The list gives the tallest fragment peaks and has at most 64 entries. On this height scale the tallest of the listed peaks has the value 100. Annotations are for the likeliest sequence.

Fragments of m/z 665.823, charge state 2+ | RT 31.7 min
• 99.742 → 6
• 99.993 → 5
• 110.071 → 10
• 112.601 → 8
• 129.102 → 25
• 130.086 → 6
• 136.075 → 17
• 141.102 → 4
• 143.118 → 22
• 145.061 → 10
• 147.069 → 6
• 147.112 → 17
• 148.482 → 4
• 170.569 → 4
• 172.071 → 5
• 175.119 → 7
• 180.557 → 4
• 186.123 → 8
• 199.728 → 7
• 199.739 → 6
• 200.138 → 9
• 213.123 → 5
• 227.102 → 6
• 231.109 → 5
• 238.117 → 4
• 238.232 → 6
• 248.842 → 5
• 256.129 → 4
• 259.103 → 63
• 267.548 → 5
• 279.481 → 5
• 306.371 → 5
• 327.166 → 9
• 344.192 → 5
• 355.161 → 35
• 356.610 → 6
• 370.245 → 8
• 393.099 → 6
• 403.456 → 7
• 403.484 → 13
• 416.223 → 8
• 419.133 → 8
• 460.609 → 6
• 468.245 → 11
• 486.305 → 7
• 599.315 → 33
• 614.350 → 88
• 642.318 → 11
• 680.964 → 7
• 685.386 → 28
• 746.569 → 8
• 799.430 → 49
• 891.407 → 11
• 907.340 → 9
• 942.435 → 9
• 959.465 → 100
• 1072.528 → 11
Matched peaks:
y1 +K 147.112
y5 614.350
y6 +A 685.386
y7 +N 799.430
y8 +C(+57.02) 959.465
b2 +SG 145.061
b3 +N 259.103
y1-H2O 129.102
y1-NH3 130.086
y3-H2O 370.245
y8-NH3 942.435
b4-NH3 355.161
a3 231.109
internal-GN 172.071
internal-PE 227.102
internal-PEQL 468.245
Match: SGNIC(+57.02)NAPEQLK
Est. probability: 0.99
Chemical formula: C54H91N17O20S
Calculated monoisotopic mass: 1329.6347 Da
Intensity explained: 58%
Bonds covered: 7 of 11
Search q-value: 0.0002
Protein: Protein VAC14 homolog (A0A5K4F1H6)
Residues: 320-331
Measured neutral mass: 1329.631 Da

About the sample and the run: The sample originates from Schistosoma mansoni. Experimental condition: material: esophageal fragment of adult worm; time: adult, 45 days after mouse infection. Digestion was done with trypsin. Analysis was carried out on Q Exactive HF.